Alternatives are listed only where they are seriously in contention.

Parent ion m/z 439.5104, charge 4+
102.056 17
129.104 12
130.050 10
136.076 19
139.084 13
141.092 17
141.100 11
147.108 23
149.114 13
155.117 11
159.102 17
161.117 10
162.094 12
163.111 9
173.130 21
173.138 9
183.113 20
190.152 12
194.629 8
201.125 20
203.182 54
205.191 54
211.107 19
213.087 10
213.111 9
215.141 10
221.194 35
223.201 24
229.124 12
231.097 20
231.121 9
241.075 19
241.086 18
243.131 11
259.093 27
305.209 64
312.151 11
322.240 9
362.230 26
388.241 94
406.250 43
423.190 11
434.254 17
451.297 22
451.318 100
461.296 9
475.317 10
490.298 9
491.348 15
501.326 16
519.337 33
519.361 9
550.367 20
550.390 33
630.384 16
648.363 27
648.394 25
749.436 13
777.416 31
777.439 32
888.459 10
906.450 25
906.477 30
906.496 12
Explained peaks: 102.056 [E immonium], 451.318 [y1], 491.348 [a2], 501.326 [b2-H2O], 519.337 [b2], 550.390 [y2], 630.384 [b3-H2O], 648.394 [b3], 749.436 [a4], 777.439 [b4], 888.459 [b5-H2O], 906.477 [b5]
Likeliest peptide: (itraq8)-TLEEEVTVVK(itraq8)
ID confidence: high, 99%
Runners-up: none found
Modifications: an iTRAQ 8-plex tag on the N-terminus and an iTRAQ 8-plex tag on K10
Calculated mass: 1754.0287 Da
Error: -9.2 ppm
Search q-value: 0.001
Protein match: Titin (TTN, A0ABI8A553)
Location: 13360-13369
Order not shown by the fragments: T1-L2, V6-V8

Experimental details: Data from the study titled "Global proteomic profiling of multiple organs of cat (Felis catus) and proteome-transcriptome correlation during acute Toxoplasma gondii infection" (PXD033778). Sample source (organism): Felis catus. Conditions of this sample: time: 7 days post-infection. Protease used: trypsin. Spectrometer: TripleTOF 5600.